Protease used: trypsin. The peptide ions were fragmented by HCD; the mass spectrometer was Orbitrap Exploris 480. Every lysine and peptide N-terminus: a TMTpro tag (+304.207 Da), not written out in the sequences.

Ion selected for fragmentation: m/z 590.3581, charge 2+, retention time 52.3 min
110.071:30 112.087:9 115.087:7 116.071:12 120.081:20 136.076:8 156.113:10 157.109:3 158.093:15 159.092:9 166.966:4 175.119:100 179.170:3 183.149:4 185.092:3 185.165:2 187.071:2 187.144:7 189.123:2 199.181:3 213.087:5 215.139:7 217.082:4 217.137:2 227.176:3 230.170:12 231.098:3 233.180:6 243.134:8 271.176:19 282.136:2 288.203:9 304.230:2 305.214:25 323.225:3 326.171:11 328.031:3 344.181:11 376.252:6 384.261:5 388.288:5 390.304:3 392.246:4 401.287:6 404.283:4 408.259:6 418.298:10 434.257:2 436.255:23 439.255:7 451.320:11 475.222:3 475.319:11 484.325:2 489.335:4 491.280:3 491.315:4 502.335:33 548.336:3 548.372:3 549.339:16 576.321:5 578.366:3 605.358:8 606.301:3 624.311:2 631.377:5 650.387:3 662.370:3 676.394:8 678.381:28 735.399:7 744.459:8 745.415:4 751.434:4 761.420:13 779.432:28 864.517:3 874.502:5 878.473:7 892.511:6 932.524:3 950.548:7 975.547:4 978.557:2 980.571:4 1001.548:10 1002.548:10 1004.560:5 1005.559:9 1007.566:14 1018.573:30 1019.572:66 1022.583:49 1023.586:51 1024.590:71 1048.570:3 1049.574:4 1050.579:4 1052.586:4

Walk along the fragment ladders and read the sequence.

In neutral form, the 2+ precursor at m/z 590.3581 has a mass of 1178.702 Da.

y-ion ladder, read starting at the C-terminus, from H2O plus a proton (19.018):
y1 175.119: +156.101 = R
y2 288.203: +113.084 = L/I
y3 401.287: +113.084 = L/I
y4 502.335: +101.048 = T
y5 631.377: +129.042 = E
y6 744.459: +113.082 = L/I
Going from the last y ion to the whole peptide (MH+): 435.25 = M with the terminal +304.21

b series, N-terminal end first, starting from the mass of a proton (1.007):
b1 436.255: +435.248 = M with the terminal +304.21
b2 549.339: +113.084 = L/I
b3 678.381: +129.042 = E
b4 779.432: +101.051 = T
b5 892.511: +113.079 = L/I
Beyond the last b ion, up to the whole peptide (MH+, less water): 269.19 = a gap that may be L/I + R (this step gives no order)

Calculated mass 1178.702 Da; matched peptide MLETILR. The ladders do not distinguish L from I.

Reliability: high
Annotated peaks:
- y1, 175.12
- y4, 502.34
- b4, 779.43
- b3, 678.38
- tag ion, 305.21
- b1, 436.26
- y2-NH3, 271.18
- b2, 549.34
- y1-NH3, 158.09
- b4-H2O, 761.42
- int. LET, 344.18
- int. LET-H2O, 326.17
- y2, 288.20
- imm. R-NH3, 112.09
- y6, 744.46
- a1, 408.26
- b5, 892.51
- y3, 401.29
- y5, 631.38
- b5-H2O, 874.50
- y3-NH3, 384.26
- a4, 751.43
- a3, 650.39
- y1-H2O, 157.11
- a5, 864.52
- y4-H2O, 484.33